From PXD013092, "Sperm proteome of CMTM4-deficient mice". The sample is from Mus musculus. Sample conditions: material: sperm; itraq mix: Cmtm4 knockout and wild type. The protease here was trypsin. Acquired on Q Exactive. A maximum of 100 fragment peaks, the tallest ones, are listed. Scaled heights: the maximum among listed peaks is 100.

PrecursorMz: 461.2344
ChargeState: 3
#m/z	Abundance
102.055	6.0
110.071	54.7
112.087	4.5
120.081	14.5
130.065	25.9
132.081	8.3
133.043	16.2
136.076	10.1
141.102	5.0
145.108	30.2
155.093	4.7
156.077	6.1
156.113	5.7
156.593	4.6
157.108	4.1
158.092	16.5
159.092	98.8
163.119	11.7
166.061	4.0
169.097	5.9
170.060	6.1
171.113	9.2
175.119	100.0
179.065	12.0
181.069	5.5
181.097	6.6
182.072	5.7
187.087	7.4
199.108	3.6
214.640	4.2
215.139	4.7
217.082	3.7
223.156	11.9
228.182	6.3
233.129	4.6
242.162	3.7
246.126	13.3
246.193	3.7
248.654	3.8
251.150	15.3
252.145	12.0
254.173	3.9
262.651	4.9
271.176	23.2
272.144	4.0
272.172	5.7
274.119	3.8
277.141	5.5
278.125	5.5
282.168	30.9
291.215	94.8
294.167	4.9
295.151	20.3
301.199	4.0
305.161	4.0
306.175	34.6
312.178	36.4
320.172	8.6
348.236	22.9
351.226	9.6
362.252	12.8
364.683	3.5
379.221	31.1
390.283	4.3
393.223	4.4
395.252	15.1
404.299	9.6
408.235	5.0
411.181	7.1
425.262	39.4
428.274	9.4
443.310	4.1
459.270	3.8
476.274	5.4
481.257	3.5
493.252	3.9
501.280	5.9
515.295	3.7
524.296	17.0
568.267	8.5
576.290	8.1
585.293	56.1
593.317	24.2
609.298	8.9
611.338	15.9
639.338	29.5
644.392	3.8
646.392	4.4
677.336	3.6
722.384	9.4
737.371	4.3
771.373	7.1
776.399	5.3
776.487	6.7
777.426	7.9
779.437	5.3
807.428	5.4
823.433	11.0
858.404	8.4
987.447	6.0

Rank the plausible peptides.
1. (itraq4)-HLESWC(cam)IHR, 99%

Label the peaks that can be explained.
immonium E 102.06, immonium H 110.07, immonium R-NH3 112.09, immonium C(cam) 133.04, cleaved tag 145.11, y2(2+) 156.59, y1-H2O 157.11, y1-NH3 158.09, immonium W 159.09, y1 175.12, int(ES) 217.08, int(IH-CO) 223.16, int(SW-CO) 246.13, int(IH) 251.15, a1 254.17, b3(2+) 262.65, int(SW) 274.12, b1 282.17, y2-H2O 294.17, y2-NH3 295.15, y2 312.18, b2 395.25, y3-NH3 408.24, int(C(cam)IH) 411.18, y3 425.26, b3 524.30, y4-NH3 568.27, y4 585.29, b4-H2O 593.32, y5 771.37, y6 858.40, y7 987.45